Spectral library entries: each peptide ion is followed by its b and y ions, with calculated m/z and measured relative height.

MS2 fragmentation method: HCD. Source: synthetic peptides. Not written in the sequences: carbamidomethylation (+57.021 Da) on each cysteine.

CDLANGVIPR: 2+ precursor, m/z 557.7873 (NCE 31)
175.1190 100.0% [y1]
271.1765 6.3% [y5^2]
272.1717 70.2% [y2]
276.0649 80.1% [b2]
385.2558 97.7% [y3]
389.1489 54.0% [b3]
460.1860 3.2% [b4]
477.7720 0.8% [y9^2]
484.3242 6.5% [y4]
541.3456 35.7% [y5]
631.2504 1.9% [b6]
655.3886 63.3% [y6]
726.4257 68.8% [y7]
730.3188 2.0% [b7]
839.5098 38.0% [y8]
843.4029 2.2% [b8]
954.5367 19.2% [y9]

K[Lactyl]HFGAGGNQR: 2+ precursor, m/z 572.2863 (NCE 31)
175.1190 5.2% [y1]
303.1775 1.8% [y2]
330.1646 0.4% [y7^2]
338.1823 87.5% [b2]
364.1797 0.3% [b7^2]
421.2012 2.8% [b8^2]
472.2283 38.5% [y9^2]
474.2419 2.7% [y4]
485.2507 16.0% [b3]
531.2634 12.9% [y5]
542.2722 0.3% [b4]
602.3005 4.7% [y6]
613.3093 3.0% [b5]
659.3220 46.4% [y7]
670.3307 0.1% [b6]
727.3522 0.7% [b7]
806.3904 100.0% [y8]
943.4493 5.0% [y9]
969.4537 0.4% [b9]

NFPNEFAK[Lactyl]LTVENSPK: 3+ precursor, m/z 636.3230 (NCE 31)
147.1128 28.0% [y1]
244.1656 46.4% [y2]
262.1186 33.9% [b2]
331.1976 22.8% [y3]
387.7032 8.3% [y7^2]
444.2453 5.0% [y8^2]
445.2405 28.3% [y4]
510.7429 3.9% [b8^2]
567.2849 11.1% [b9^2]
574.2831 53.8% [y5]
602.2569 20.2% [b5]
617.8088 2.6% [b10^2]
653.3561 4.3% [y11^2]
673.3515 72.1% [y6]
749.3253 11.6% [b6]
774.3992 100.0% [y7]
820.3624 9.8% [b7]
823.4252 28.1% [y14^2]
832.4017 1.9% [b14^2]
887.4833 70.7% [y8]
896.9594 1.8% [y15^2]
1020.4785 7.7% [b8]
1087.5994 17.8% [y9]
1133.5626 0.6% [b9]
1158.6365 8.4% [y10]
1305.7048 15.1% [y11]
1434.7474 1.1% [y12]
1548.7904 2.7% [y13]

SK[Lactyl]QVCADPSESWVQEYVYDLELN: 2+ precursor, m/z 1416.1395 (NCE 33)
133.0608 32.6% [y1]
288.1554 46.1% [b2]
416.2140 100.0% [b3]
515.2824 51.5% [b4]